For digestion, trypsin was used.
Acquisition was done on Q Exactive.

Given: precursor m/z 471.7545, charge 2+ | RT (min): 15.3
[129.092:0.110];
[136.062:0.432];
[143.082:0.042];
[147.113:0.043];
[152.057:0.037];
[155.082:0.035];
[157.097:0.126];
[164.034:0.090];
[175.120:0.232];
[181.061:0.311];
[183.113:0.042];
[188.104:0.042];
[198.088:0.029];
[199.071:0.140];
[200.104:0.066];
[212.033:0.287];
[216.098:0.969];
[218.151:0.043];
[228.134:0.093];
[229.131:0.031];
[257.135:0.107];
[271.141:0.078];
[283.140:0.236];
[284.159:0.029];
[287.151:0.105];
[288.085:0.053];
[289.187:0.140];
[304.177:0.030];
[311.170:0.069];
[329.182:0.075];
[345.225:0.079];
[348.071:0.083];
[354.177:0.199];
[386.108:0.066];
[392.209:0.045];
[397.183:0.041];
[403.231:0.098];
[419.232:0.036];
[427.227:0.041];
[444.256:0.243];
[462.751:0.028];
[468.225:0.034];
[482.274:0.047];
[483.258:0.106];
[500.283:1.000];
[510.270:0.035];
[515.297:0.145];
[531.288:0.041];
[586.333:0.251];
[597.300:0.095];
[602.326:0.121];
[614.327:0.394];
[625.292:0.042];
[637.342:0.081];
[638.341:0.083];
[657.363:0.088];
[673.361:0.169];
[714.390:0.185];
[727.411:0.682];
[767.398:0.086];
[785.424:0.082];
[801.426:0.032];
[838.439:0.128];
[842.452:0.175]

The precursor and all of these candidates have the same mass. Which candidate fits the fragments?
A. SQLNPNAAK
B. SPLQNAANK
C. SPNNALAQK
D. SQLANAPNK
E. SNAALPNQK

A fits best. Matches among the b and y ions: 9 for A, 2 for B, 2 for C, 5 for D and 1 for E.

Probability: 0.99
Fragment assignments: y1 = 147.11 | y2 = 218.15 | y3 = 289.19 | y4 = 403.23 | y5 = 500.28 | y6 = 614.33 | y7 = 727.41 | b2 = 216.10 | b3 = 329.18 | y5-NH3 = 483.26 | y6-NH3 = 597.30 | y8-NH3 = 838.44 | b2-H2O = 198.09 | b2-NH3 = 199.07 | b3-H2O = 311.17 | a2 = 188.10 | precursor-H2O 2+ = 462.75 | int(AA) = 143.08 | int(LN) = 228.13 | int(PNA) = 283.14 | int(PNAA) = 354.18 | int(NPNA) = 397.18